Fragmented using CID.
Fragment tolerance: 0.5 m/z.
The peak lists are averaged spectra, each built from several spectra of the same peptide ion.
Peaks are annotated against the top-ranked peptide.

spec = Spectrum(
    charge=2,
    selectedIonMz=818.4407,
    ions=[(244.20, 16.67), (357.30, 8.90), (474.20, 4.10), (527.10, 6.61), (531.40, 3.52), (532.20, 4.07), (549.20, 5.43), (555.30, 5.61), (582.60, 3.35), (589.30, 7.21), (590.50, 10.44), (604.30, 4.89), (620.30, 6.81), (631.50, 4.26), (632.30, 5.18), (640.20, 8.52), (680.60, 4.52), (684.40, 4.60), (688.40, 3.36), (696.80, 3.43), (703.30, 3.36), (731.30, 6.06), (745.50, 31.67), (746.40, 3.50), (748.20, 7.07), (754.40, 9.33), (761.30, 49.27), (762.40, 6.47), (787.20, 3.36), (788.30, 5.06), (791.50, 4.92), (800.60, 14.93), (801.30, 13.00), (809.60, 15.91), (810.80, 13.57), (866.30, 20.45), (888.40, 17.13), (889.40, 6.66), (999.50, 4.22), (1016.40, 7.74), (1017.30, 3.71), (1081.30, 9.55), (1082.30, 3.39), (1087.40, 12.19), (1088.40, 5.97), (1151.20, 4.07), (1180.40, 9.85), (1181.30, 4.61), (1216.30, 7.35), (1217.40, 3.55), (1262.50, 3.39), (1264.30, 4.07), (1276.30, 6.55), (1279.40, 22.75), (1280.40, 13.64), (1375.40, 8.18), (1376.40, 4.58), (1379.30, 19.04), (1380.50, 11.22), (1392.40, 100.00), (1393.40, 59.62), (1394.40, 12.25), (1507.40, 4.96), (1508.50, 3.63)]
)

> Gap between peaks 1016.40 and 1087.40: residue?
The peaks are 71.00 apart, matching alanine (A) with residue mass 71.04.

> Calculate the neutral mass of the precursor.
In daltons, 1634.867, from (m/z − 1.00728) × 2.

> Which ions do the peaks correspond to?
244.20	y2 +PK
357.30	y3 +I
555.30	y5 +VV
684.40	y6 +E
888.40	y8 +GF
1016.40	y9 +Q
1087.40	y10 +A
1379.30	y12 +YE
754.40	y13++ +Q
549.20	b4
620.30	b5 +A
748.20	b6 +Q
1081.30	b9 +GFE
1180.40	b10 +V
1279.40	b11 +V
640.20	b11++
1392.40	b12 +I
999.50	y9-NH3
532.20	b4-NH3
731.30	b6-NH3
787.20	b7-H2O
788.30	b7-NH3
1262.50	b11-NH3
1375.40	b12-NH3
745.50	b13++ or y13-H2O++
809.60	precursor-H2O++
889.40	y8 isotope
1017.30	y9 isotope
1082.30	b9 isotope
1088.40	y10 isotope
1181.30	b10 isotope
1280.40	b11 isotope
1376.40	b12-NH3 isotope
1380.50	y12 isotope
1393.40	b12 isotope

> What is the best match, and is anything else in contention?
1. KQYEAQGFEVVIPK, probability 99%

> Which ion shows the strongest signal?
m/z 1392.40 = b12; the first 12 residues (KQYEAQGFEVVI), charge 1+.

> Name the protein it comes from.
Thiosulfate-binding protein (cysP, P16700), residues 226 to 239.

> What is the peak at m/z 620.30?
At m/z 620.30: b5, corresponding to the first 5 residues (KQYEA), charge 1+.